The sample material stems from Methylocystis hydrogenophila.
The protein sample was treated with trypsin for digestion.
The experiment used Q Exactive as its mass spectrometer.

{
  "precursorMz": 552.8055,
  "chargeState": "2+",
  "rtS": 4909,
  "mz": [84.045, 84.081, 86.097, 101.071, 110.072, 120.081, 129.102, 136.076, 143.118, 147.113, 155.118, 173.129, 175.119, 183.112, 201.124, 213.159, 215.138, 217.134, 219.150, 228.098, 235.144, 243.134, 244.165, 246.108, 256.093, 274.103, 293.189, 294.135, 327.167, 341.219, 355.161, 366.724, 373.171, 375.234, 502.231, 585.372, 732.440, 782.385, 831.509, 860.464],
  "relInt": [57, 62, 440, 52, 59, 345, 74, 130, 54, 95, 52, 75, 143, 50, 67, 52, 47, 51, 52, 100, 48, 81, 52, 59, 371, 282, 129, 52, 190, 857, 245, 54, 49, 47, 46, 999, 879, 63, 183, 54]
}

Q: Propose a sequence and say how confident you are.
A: DGTVFPISLR - almost certain

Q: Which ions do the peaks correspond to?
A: y1 at 175.119 | y3 at 375.234 | y5 at 585.372 | y5 2+ at 293.189 | y6 at 732.440 | y6 2+ at 366.724 | y7 at 831.509 | b3 at 274.103 | b4 at 373.171 | b3-H2O at 256.093 | b4-H2O at 355.161 | b5-H2O at 502.231 | a3 at 246.108 | int. TV-CO at 173.129 | int. TV-H2O at 183.112 | int. TV at 201.124 | imm(L/I) at 86.097 | imm(F) at 120.081

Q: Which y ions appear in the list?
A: y1, y3, y5, y6 and y7.

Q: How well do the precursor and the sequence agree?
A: Computed m/z 552.8060, giving -1.0 ppm error.